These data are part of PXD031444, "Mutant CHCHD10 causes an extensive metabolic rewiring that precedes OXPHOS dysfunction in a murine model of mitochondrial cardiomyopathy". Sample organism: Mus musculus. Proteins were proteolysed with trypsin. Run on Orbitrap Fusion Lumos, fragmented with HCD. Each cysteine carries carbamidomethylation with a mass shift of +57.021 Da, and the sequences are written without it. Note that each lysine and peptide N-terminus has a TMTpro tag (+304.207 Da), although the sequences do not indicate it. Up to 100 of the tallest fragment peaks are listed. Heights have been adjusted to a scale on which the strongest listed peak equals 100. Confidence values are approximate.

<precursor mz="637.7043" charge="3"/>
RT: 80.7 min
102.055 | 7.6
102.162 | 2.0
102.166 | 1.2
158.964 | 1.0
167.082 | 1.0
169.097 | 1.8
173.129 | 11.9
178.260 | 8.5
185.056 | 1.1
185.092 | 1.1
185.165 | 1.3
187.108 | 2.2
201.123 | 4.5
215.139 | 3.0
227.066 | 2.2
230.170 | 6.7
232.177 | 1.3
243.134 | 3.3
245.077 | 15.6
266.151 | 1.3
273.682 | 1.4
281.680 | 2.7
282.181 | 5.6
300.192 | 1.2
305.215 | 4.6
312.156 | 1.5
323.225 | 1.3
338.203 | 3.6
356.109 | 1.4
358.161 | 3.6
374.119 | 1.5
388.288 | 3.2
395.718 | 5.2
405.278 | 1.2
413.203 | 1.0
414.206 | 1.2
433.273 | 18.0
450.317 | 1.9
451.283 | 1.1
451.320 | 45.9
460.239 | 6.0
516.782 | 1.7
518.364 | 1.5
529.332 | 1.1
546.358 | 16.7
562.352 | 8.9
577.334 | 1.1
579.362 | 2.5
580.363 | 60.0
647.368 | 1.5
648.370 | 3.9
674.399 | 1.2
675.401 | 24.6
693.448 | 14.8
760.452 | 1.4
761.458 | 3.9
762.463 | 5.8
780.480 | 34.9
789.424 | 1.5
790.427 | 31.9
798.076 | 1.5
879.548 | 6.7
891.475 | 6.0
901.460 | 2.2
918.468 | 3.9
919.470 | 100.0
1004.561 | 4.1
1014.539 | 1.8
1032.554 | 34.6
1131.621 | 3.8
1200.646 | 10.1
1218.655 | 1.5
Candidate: QLEDELVSLQ(deam)K (0.99)
PTMs: deamidation on Q10 | Formula: C72[13C]14H145N15[15N]4O28 | Error: +2.8 ppm | Cleavages seen: 10 of 10 | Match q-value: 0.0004 | Protein: Tropomyosin alpha-1 chain (Tpm1, P58771) | Location: 38-48 | Protein's organism: Mus musculus | Precursor neutral mass: 1910.091 Da
Labelled peaks:
imm. E: 102.055
VS-H2O internal: 169.097
SL-CO internal: 173.129
VS internal: 187.108
SL internal: 201.123
LE-CO internal: 215.139
ED-H2O internal: 227.066
LE internal: 243.134
ED internal: 245.077
LVS-H2O internal: 282.181
LVS internal: 300.192
tag ion: 305.215
EDE-H2O internal: 356.109
LED internal: 358.161
EDE internal: 374.119
a1: 405.278
b1: 433.273
y1: 451.320
a2: 518.364
b2-NH3: 529.332
b2: 546.358
y2-H2O: 562.352
y2: 580.363
b3: 675.401
y3: 693.448
y4-H2O: 762.463
y4: 780.480
b4: 790.427
y5: 879.548
a5: 891.475
b5-H2O: 901.460
b5: 919.470
a6: 1004.561
b6-H2O: 1014.539
b6: 1032.554
b7: 1131.621
b8-H2O: 1200.646
b8: 1218.655